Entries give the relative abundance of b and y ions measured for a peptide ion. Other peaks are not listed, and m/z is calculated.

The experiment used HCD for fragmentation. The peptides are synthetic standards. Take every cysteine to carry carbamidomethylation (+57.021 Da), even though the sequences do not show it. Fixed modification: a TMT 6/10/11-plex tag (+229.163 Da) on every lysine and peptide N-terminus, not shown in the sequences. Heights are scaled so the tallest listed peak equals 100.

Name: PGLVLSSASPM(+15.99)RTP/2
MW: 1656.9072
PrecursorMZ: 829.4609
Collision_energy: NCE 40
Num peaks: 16
116.071 14 y1
217.118 10 y2
327.223 2 b1
373.219 17 y3
384.244 52 b2
497.328 100 b3
596.397 84 b4
666.353 3 y13^2+
709.481 41 b5
721.405 3 b12^2+
796.513 25 b6
883.545 22 b7
954.582 30 b8
1041.614 46 b9
1062.525 3 y10
1161.593 2 y11

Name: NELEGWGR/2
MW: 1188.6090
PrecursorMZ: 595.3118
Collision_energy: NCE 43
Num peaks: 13
175.119 74 y1
232.140 17 y2
344.213 46 b1
418.220 9 y3
473.256 100 b2
475.241 73 y4
586.340 41 b3
604.284 11 y5
715.382 37 b4
717.368 17 y6
772.404 37 b5
846.410 7 y7
958.483 3 b6

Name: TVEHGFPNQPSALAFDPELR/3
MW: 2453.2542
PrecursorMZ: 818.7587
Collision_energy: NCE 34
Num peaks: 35
175.119 7 y1
288.203 17 y2
331.218 3 b1
348.698 16 b4^2+
377.208 47 b5^2+
430.286 5 b2
450.742 24 b6^2+
499.269 2 b7^2+
514.298 100 y4
556.290 20 b8^2+
559.329 19 b3
608.322 4 y11^2+
620.320 34 b9^2+
629.325 4 y5
668.846 2 b10^2+
696.388 14 b4
712.362 4 b11^2+
747.881 5 b12^2+
753.409 26 b5
776.394 10 y6
777.899 3 y14^2+
804.423 4 b13^2+
839.941 1 b14^2+
847.431 20 y7
900.478 47 b6
960.515 10 y8
970.989 2 b16^2+
1031.552 6 y9
1111.573 4 b8
1118.584 8 y10
1215.637 46 y11
1239.632 6 b9
1343.695 2 y12
1457.738 2 y13
1554.791 3 y14

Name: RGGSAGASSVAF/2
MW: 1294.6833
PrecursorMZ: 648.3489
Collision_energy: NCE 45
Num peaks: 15
166.086 98 y1
237.123 31 y2
358.206 46 b6^2+
386.271 17 b1
393.725 69 b7^2+
437.241 100 b8^2+
480.757 56 b9^2+
530.291 5 b10^2+
587.346 3 b4
658.383 6 b5
715.405 28 b6
786.442 24 b7
873.474 20 b8
960.506 27 b9
1059.574 3 b10

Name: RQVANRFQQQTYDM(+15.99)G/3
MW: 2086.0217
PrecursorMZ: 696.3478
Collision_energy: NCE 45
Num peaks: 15
193.639 17 b1^2+
223.075 60 y2
257.669 17 b2^2+
338.102 13 y3
386.271 62 b1
399.743 17 b5^2+
477.793 46 b6^2+
514.330 12 b2
551.328 44 b7^2+
613.398 17 b3
615.357 88 b8^2+
679.386 100 b9^2+
684.435 15 b4
743.415 44 b10^2+
798.478 27 b5

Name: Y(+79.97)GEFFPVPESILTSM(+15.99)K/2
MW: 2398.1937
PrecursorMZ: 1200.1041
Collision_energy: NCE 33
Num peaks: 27
376.276 27 y1
473.200 20 b1
523.311 7 y2
530.221 6 b2
610.343 16 y3
625.847 3 y9^2+
659.264 31 b3
711.391 16 y4
797.442 1 y12^2+
806.332 43 b4
824.475 14 y5
937.559 3 y6
953.401 100 b5
1024.591 9 y7
1050.453 7 b6
1149.522 92 b7
1153.634 2 y8
1250.686 54 y9
1349.755 3 y10
1375.617 8 b9
1446.807 35 y11
1462.649 2 b10
1575.733 2 b11
1593.876 7 y12
1688.817 5 b12
1740.944 3 y13
1927.008 2 y15

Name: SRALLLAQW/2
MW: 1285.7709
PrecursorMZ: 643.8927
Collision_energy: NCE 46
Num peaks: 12
205.097 40 y1
317.202 10 b1
329.216 42 b4^2+
385.758 67 b5^2+
442.300 35 b6^2+
473.303 29 b2
477.819 12 b7^2+
544.340 29 b3
657.424 54 b4
770.509 100 b5
883.593 48 b6
954.630 19 b7